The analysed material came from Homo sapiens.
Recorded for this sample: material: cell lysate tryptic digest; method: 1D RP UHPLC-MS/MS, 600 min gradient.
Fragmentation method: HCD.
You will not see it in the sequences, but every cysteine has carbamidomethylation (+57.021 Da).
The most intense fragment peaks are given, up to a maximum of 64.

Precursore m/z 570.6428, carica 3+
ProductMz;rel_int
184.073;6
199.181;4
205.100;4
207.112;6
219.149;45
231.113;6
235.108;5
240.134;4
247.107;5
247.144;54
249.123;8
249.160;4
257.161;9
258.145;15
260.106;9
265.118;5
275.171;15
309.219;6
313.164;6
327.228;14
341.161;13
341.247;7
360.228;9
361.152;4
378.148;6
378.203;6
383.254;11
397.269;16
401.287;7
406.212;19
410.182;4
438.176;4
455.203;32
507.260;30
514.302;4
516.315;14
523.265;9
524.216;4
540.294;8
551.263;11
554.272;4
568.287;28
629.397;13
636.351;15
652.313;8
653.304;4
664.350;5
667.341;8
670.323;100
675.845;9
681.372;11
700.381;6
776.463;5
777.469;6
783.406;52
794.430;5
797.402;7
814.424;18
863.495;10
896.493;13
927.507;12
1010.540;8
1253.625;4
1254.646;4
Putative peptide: VFLPGWNLIYTMQK
Estimated probability: 0.99
Not ruled out: -
Mods: none
Formula: C83H124N18O19S
Monoisotopic mass: 1708.9011 Da
Precursor mass error: +3.2 ppm
Explained intensity: 69%
From protein: ATP-dependent RNA helicase A (DHX9, Q08211)
Species: Homo sapiens
Observed mass: 1708.907 Da
Residues whose order the peaks leave open: V1-F2, Q13-K14
Fragment matches:
* 275.17 = y(2) +QK
* 406.21 = y(3) +M
* 507.26 = y(4) +T
* 670.32 = y(5) +Y
* 783.41 = y(6) +I
* 896.49 = y(7) +L
* 1010.54 = y(8) +N
* 1253.63 = y(10) +GW
* 675.85 = y(11)^2 +P
* 247.14 = b(2) +VF
* 360.23 = b(3) +L
* 514.30 = b(5) +PG
* 700.38 = b(6) +W
* 814.42 = b(7) +N
* 927.51 = b(8) +L
* 257.16 = y(2)-H2O
* 258.15 = y(2)-NH3
* 652.31 = y(5)-H2O
* 797.40 = b(7)-NH3
* 219.15 = a(2)
* 247.11 = internal YT-H2O
* 260.11 = internal MQ
* 265.12 = internal YT
* 341.16 = internal PGW
* 361.15 = internal TMQ
* 378.20 = internal IYT
* 455.20 = internal PGWN
* 524.22 = internal YTMQ
* 568.29 = internal PGWNL
* 681.37 = internal PGWNLI